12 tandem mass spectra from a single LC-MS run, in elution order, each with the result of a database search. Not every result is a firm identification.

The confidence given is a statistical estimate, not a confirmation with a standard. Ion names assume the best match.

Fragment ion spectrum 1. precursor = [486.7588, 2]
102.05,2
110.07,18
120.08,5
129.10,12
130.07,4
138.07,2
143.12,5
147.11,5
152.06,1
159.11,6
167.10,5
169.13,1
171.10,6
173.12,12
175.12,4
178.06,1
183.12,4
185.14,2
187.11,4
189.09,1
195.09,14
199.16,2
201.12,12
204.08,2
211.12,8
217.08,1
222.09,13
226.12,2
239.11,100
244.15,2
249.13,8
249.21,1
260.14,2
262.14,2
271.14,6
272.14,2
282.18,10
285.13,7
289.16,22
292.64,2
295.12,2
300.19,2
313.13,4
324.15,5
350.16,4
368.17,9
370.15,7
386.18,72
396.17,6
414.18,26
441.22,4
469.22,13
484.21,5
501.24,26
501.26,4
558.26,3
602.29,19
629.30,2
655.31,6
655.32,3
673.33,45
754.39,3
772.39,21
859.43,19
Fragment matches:
  175.12 y1 +R
  289.16 y2 +N
  501.24 y4 +PD
  602.29 y5 +T
  673.33 y6 +A
  772.39 y7 +V
  859.43 y8 +S
  201.12 b2 +LS
  300.19 b3 +V
  272.14 y2-NH3
  386.18 y3-H2O
  484.21 y4-NH3
  292.64 y5-H2O 2+
  655.31 y6-H2O
  754.39 y7-H2O
  282.18 b3-H2O
  187.11 internal SV
Candidates:
#1 LSVATPDNR (almost certain)
Monoisotopic mass: 971.5036 Da
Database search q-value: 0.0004

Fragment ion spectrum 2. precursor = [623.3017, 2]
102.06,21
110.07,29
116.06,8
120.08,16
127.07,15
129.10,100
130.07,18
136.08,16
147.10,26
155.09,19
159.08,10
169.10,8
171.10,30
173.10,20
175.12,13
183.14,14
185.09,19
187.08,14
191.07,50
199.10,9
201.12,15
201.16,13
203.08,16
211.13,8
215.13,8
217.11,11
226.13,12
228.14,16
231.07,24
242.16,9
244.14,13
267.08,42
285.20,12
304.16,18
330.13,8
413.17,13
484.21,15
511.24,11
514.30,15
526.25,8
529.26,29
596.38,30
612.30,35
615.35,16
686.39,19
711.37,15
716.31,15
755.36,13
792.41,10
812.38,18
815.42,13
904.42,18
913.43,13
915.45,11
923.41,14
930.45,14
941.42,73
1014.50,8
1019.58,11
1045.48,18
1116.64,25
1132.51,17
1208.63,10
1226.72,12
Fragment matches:
  175.12 y1 +R
  514.30 y4 +PEL
  615.35 y5 +T
  686.39 y6 +A
  815.42 y7 +E
  930.45 y8 +D
  1045.48 y9 +D
  1132.51 y10 +S
  913.43 y8-NH3
  413.17 b4-H2O
  102.06 imm. E
Candidates:
#1 LSDDEATPELR (highly likely)
Monoisotopic mass: 1244.5885 Da
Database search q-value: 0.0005

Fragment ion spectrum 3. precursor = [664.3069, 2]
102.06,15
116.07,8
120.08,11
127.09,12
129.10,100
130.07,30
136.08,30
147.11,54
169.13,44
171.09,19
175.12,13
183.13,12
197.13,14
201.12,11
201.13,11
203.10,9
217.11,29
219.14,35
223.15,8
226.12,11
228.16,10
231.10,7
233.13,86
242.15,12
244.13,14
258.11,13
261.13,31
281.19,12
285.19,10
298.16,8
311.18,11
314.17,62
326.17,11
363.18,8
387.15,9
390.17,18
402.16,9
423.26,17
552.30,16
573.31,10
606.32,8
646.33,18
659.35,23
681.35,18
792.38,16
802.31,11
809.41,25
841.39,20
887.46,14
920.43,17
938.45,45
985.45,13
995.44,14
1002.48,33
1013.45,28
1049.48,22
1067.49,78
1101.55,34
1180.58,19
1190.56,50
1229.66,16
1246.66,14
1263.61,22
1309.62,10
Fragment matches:
  147.11 y1 +K
  423.26 y3 +YI
  552.30 y4 +E
  681.35 y5 +E
  809.41 y6 +Q
  938.45 y7 +E
  1067.49 y8 +E
  1180.58 y9 +L
  390.17 b3 +M[+15.9949]LE
  792.38 y6-NH3
  920.43 y7-H2O
  1049.48 y8-H2O
  197.13 b2-CH4SO
  326.17 b3-CH4SO
  233.13 a2
  387.15 internal EEQ
  102.06 imm. E
  136.08 imm. Y
Candidates:
#1 M[+15.9949]LEEQEEYIK (almost certain)
Monoisotopic mass: 1326.6013 Da
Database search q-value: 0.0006

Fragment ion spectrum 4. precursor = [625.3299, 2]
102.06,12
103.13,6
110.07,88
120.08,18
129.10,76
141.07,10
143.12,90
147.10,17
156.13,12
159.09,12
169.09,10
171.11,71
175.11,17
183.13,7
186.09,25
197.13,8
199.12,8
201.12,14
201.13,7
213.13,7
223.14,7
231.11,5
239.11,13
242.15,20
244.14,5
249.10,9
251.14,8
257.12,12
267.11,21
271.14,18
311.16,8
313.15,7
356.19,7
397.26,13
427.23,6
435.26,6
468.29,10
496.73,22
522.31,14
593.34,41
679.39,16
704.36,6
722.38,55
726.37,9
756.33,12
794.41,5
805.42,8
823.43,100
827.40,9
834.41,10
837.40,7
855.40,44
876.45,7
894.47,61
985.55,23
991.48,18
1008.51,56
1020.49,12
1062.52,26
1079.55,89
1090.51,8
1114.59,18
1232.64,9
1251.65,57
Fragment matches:
  522.31 y4
  593.34 y5 +A
  722.38 y6 +E
  823.43 y7 +T
  894.47 y8 +A
  1008.51 y9 +N
  1079.55 y10 +A
  171.11 b2 +AV
  242.15 b3 +A
  356.19 b4 +N
  427.23 b5 +A
  805.42 y7-H2O
  876.45 y8-H2O
  991.48 y9-NH3
  1062.52 y10-NH3
  143.12 a2
  186.09 internal AN
  257.12 internal ANA
Candidates:
#1 AVANATEASFIR (almost certain)
Monoisotopic mass: 1248.6463 Da
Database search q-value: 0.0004
Likely also present: HEGGFDLVHIK [z=2] - b2 267.11, y3 397.26, b7 756.33, b8 855.40, y9 985.55, y10 1114.59

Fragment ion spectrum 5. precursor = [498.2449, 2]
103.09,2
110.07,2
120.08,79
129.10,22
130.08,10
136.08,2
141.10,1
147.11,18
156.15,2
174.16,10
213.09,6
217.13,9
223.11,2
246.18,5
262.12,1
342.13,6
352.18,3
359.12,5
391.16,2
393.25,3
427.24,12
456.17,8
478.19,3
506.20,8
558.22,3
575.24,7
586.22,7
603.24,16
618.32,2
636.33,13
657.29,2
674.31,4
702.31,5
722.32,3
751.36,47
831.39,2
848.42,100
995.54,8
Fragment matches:
  147.11 y1 +K
  246.18 y2 +V
  393.25 y3 +F
  636.33 y5 +EN
  751.36 y6 +D
  848.42 y7 +P
  603.24 b5
  129.10 y1-H2O
  130.08 y1-NH3
  618.32 y5-H2O
  831.39 y7-NH3
  217.13 a2
  575.24 a5
  213.09 internal PD
  262.12 internal NF
  342.13 internal PDE
  359.12 internal DEN
  391.16 internal ENF
  456.17 internal PDEN
  702.31 internal PDENFV
  120.08 imm. F
Candidates:
#1 FPDENFVK (almost certain)
Monoisotopic mass: 994.4760 Da
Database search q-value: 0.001

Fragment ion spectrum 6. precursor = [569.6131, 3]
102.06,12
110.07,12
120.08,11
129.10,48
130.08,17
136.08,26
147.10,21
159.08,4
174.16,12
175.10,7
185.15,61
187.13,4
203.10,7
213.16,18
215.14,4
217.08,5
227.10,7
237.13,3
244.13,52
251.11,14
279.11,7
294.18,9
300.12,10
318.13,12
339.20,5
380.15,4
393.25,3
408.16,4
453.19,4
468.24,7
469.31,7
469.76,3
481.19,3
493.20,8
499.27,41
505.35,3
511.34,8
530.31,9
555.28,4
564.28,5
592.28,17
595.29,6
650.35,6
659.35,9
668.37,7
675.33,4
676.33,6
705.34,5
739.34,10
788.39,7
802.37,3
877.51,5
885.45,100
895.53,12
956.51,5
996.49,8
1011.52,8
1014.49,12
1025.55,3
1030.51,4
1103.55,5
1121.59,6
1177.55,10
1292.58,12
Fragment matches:
  393.25 y3 +VFK
  530.31 y4 +H
  659.35 y5 +E
  788.39 y6 +E
  885.45 y7 +P
  1014.49 y8 +E
  1177.55 y9 +Y
  1292.58 y10 +D
  213.16 b2 +VL
  996.49 y8-H2O
  675.33 b6-H2O
  300.12 internal TTD-H2O
  318.13 internal TTD
  380.15 internal TDY
  481.19 internal TTDY
  493.20 internal PEEH
  592.28 internal PEEHV
  739.34 internal PEEHVF
  102.06 imm. E
  110.07 imm. H
  120.08 imm. F
  136.08 imm. Y
Candidates:
#1 VLTTDYEPEEHVFK (almost certain)
Monoisotopic mass: 1705.8199 Da
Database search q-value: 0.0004

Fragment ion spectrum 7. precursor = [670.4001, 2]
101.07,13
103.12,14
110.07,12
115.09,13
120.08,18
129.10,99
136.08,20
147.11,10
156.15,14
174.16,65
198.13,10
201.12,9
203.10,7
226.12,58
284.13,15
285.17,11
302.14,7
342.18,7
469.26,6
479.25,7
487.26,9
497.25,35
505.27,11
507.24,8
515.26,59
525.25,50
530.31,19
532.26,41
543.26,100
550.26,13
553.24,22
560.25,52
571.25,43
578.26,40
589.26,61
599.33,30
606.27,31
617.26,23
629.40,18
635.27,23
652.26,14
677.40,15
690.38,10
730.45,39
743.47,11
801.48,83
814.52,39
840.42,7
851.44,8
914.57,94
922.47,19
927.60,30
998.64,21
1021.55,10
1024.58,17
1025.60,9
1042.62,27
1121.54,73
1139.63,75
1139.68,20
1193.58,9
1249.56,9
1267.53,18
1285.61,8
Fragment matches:
  629.40 y5
  730.45 y6 +T
  801.48 y7 +A
  914.57 y8 +L
  1042.62 y9 +Q
  1139.68 y10 +P
  201.12 b2 +LS
  1025.60 y9-NH3
  101.07 imm. Q
Candidates:
#1 LSPQLATVLLER (almost certain)
Monoisotopic mass: 1338.7871 Da
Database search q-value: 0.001

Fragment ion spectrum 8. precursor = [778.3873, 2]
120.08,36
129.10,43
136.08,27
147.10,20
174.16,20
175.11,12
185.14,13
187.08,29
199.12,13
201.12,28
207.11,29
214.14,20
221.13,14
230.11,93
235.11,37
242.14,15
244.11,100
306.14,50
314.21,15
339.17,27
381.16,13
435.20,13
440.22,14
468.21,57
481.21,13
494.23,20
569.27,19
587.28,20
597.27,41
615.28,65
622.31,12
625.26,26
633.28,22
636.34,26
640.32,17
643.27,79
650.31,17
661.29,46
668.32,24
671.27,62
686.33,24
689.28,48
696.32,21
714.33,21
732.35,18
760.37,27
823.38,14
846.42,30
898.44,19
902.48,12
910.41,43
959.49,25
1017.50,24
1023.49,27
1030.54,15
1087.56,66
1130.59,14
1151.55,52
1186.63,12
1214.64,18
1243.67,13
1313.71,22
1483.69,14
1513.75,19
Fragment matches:
  823.38 y7
  910.41 y8 +S
  1023.49 y9 +L
  1151.55 y11 +GA
  235.11 b2 +SF
  306.14 b3 +A
  846.42 y8-CH4SO
  959.49 y9-CH4SO
  1030.54 y10-CH4SO
  1087.56 y11-CH4SO
  1186.63 y12-CH4SO
  207.11 a2
  120.08 imm. F
Candidates:
#1 SFAVGALSEM[+15.9949]ALGMR (about even)
#2 SFAVGALSEMALGM[+15.9949]R (less likely)
These differ only in where the modification sits.

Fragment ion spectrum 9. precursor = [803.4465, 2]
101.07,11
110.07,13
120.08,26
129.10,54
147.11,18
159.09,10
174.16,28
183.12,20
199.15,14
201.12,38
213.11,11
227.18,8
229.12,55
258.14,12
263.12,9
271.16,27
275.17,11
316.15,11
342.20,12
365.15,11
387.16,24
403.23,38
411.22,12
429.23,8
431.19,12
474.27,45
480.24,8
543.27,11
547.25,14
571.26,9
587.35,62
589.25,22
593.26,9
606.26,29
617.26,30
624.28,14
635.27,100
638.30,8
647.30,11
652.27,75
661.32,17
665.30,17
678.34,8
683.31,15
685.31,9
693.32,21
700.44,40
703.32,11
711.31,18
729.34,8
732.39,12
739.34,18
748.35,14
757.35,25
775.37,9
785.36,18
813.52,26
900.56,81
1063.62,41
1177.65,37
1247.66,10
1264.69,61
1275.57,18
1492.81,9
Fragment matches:
  147.11 y1 +K
  275.17 y2 +Q
  403.23 y4 +GA
  474.27 y5 +A
  587.35 y6 +L
  700.44 y7 +I
  813.52 y8 +L
  900.56 y9 +S
  1063.62 y10 +Y
  1177.65 y11 +N
  1264.69 y12 +S
  1492.81 y14 +DI
  229.12 b2 +ID
  342.20 b3 +I
  429.23 b4 +S
  543.27 b5 +N
  258.14 y2-NH3
  1247.66 y12-NH3
  411.22 b4-H2O
  775.37 b7-H2O
  201.12 a2
  227.18 internal LI
  316.15 internal DIS
  365.15 internal SNY
  101.07 imm. Q
Candidates:
#1 IDISNYSLILAGAQK (almost certain)
Monoisotopic mass: 1604.8774 Da
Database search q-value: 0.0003

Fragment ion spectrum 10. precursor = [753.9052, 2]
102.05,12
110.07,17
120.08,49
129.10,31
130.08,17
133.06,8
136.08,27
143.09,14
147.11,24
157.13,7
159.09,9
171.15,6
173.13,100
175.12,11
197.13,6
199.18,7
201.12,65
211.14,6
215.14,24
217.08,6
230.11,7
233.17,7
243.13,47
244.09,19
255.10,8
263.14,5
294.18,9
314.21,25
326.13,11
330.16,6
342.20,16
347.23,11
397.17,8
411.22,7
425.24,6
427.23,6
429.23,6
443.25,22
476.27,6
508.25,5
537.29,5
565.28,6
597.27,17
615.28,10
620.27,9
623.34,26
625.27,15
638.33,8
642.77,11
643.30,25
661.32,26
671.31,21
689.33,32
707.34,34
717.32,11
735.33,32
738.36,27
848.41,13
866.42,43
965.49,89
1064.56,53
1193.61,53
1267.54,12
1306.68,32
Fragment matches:
  147.11 y1 +K
  347.23 y3 +SL
  476.27 y4 +E
  623.34 y5 +F
  738.36 y6 +D
  866.42 y7 +Q
  965.49 y8 +V
  1064.56 y9 +V
  1193.61 y10 +E
  1306.68 y11 +L
  201.12 b2 +SI
  314.21 b3 +L
  443.25 b4 +E
  129.10 y1-H2O
  848.41 y7-H2O
  425.24 b4-H2O
  173.13 a2
  215.14 internal LE-CO
  217.08 internal ES
  243.13 internal LE
  244.09 internal QD
  330.16 internal ESL
  342.20 internal LEV
  102.05 imm. E
  120.08 imm. F
Candidates:
#1 SILEVVQDFESLK (almost certain)
Monoisotopic mass: 1505.7977 Da
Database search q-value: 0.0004

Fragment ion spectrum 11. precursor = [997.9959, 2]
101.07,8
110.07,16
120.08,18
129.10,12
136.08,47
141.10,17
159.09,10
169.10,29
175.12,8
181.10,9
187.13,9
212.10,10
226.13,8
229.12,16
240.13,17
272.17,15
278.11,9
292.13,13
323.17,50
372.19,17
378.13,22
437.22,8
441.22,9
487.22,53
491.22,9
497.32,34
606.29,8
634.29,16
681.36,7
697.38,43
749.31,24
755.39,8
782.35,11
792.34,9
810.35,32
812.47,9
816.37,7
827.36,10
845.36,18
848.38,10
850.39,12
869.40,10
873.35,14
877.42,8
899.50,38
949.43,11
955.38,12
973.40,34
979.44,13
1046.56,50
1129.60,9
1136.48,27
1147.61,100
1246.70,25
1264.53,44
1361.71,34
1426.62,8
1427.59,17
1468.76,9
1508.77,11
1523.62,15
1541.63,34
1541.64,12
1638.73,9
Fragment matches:
  175.12 y1 +R
  272.17 y2 +P
  497.32 y4 +PK
  812.47 y7 +DSL
  899.50 y8 +S
  1046.56 y9 +F
  1147.61 y10 +T
  1246.70 y11 +V
  1361.71 y12 +D
  681.36 y12 2+
  1508.77 y13 +F
  372.19 b3 +[-17.0265]-QFL
  487.22 b4 +D
  634.29 b5 +F
  749.31 b6 +D
  848.38 b7 +V
  949.43 b8 +T
  1129.60 y10-H2O
  606.29 a5
  378.13 internal DFD
  491.22 internal LDFD
  101.07 imm. Q
  120.08 imm. F
Candidates:
#1 [-17.0265]-QFLDFDVTFSDSLPKPR (almost certain)
Monoisotopic mass: 1993.9785 Da
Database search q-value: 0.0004

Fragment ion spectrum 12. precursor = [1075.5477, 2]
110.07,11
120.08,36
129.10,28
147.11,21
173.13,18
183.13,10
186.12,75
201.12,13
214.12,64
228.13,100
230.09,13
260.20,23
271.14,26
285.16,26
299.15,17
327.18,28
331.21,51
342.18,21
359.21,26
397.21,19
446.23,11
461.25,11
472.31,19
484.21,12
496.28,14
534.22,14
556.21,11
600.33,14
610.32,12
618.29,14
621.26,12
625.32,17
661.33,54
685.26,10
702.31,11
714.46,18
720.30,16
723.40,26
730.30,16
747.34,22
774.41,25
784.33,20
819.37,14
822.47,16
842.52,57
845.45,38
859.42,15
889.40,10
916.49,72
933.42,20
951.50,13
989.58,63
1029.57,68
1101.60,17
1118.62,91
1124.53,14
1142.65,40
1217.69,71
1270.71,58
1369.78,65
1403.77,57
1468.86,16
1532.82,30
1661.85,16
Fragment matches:
  260.20 y2 +IK
  989.58 y9
  1118.62 y10 +E
  1217.69 y11 +V
  1403.77 y12 +W
  1532.82 y13 +E
  1661.85 y14 +E
  214.12 b2 +NV
  285.16 b3 +A
  342.18 b4 +G
  618.29 b6 +FE
  747.34 b7 +E
  1101.60 y10-NH3
  730.30 b7-NH3
  186.12 a2
  228.13 internal VAG
  120.08 imm. F
Candidates:
#1 NVAGFEEWVEFGANQLVIK (almost certain)
Monoisotopic mass: 2149.0844 Da
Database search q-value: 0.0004

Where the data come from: Cleavage enzyme: trypsin.